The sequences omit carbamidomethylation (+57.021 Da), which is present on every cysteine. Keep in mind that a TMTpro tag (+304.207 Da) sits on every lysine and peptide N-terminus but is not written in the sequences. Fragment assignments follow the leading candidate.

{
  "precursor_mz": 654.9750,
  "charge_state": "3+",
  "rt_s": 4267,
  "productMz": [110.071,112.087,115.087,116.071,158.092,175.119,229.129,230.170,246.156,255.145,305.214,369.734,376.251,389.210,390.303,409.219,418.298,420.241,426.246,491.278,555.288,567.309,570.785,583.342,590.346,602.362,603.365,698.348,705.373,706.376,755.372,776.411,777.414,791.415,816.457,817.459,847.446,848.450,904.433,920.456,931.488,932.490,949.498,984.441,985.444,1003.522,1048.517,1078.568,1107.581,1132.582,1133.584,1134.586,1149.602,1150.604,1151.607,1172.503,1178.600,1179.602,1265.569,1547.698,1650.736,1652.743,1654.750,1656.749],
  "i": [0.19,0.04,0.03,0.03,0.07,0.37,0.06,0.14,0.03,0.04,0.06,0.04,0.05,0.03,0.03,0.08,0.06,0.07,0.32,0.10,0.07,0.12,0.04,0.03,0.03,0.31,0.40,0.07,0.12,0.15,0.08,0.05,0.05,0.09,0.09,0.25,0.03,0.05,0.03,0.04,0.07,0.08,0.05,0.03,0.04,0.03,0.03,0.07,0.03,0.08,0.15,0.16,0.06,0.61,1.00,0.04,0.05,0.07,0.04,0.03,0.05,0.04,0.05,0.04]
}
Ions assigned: y(1)+ +R (175.12) | y(4)+ +PGP (426.25) | y(5)+ +E (555.29) | y(7)+ +HV (791.42) | y(8)+ +E (920.46) | y(9)+ +Q (1048.52) | y(11)+ +GC (1265.57) | b(1)+ +D (420.24) | b(2)+ +F (567.31) | b(3)+ +M (698.35) | b(4)+ +G (755.37) | b(7)+ +CQE (1172.50) | y(1)-NH3+ (158.09) | y(2)-NH3+ (255.15) | y(4)-NH3+ (409.22) | imm. H (110.07) | imm. R-NH3 (112.09) | tag ion (305.21)
Leading candidate: DFMGCQEHVEPGPR (0.99)
Mods: only the fixed ones
Theoretical neutral mass: 1961.9049 Da
Mass error: -0.9 ppm
Intensity explained: 27%
Backbone bonds with an ion: 10 of 13
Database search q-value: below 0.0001
Source protein: Matrix metalloproteinase-15 (MMP15, P51511)
Organism: Homo sapiens
Neutral mass: 1961.903 Da
Order not fixed by the main ion series: H8-V9, P11-P13
Looks chimeric with: ADVDAATLAR [z=2] - y(2)+ (246.16) | b(2)+ (491.28) | b(3)+ (590.35) | y(6)+ (602.36) | b(4)+ (705.37) | b(5)+ (776.41) | y(8)+ (816.46) | b(6)+ (847.45) | y(9)+ (931.49)

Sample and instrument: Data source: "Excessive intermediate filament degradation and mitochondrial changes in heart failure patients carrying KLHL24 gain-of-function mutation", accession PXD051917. The sample was prepared from Homo sapiens. Digest: trypsin. Mass spectrometer: Orbitrap Exploris 480. Fragmentation method: HCD.